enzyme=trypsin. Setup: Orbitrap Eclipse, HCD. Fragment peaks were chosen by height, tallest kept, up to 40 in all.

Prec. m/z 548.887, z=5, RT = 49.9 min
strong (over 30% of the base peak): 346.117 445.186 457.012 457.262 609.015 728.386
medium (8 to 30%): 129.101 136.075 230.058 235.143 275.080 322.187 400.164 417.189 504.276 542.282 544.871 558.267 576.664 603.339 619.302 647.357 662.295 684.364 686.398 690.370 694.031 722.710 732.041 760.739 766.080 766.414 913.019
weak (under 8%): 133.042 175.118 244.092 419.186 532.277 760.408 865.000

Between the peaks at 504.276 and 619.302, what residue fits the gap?
The distance between the peaks is 115.026, which fits the residue mass of aspartate (D), 115.027.

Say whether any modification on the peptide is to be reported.
Yes: carbamidomethylation on C1.

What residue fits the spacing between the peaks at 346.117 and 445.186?
The spacing comes out at 99.069. That corresponds to valine (V), residue mass 99.068.

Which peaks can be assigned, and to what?
a1 133.042, y1 175.118, int. NE 244.092, b2 275.080, b3 346.117, a4 417.189, b4 445.186, y4 504.276, b5 558.267, y14^3+ 576.664, y15^3+ 609.015, y5 619.302, y16^3+ 647.357, y11^2+ 686.398, y17^3+ 690.370, y18^3+ 728.386, y19^3+ 766.080, y19^3+ isotope 766.414, y15^2+ 913.019

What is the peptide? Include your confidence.
C(cam)NAVINEDPNNKLIRELKDEVTR
Est. probability: 99%
Runners-up: none